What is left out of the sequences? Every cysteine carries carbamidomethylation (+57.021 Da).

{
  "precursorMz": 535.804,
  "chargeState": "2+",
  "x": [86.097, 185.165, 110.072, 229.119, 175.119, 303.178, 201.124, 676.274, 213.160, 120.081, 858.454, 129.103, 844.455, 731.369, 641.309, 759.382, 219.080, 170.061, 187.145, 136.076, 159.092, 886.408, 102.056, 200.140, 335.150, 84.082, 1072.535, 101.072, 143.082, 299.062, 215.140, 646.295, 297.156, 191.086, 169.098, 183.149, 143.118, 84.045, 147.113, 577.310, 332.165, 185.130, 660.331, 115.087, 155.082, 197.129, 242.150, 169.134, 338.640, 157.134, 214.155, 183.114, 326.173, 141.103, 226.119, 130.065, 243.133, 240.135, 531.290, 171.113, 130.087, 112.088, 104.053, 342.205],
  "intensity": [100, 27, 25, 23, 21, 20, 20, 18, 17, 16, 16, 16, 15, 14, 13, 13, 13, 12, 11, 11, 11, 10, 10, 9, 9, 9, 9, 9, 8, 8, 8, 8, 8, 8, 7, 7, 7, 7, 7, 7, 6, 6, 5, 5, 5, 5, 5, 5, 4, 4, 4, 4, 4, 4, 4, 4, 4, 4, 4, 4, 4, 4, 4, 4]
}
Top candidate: VIVIEMNPR
Confidence in the match: confident, 98%
Mods: none | Formula: C47H83N13O13S | Calculated monoisotopic mass: 1069.5954 Da | Intensity explained: 33% | Cleavages seen: 4 of 8 | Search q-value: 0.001 | Source protein: Carbamoyl phosphate synthase large chain (carB, A0ABY3ZFN0) | Position in protein: 301-309 | Precursor neutral mass: 1069.593 Da
Ions assigned:
imm E-H2O 84.045
imm L/I 86.097
imm E 102.056
imm M 104.053
imm R-NH3 112.088
y_1 175.119
a_2 185.165
b_2 213.160
VIE internal 342.205
y_5 646.295
y_6 759.382
y_7 858.454

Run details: Derived from Streptomyces rimosus subsp. rimosus. Sample conditions: material: cells. The digest was prepared with trypsin. Instrument | Q Exactive HF. The software merged each recognised isotope cluster into one peak at charge 1.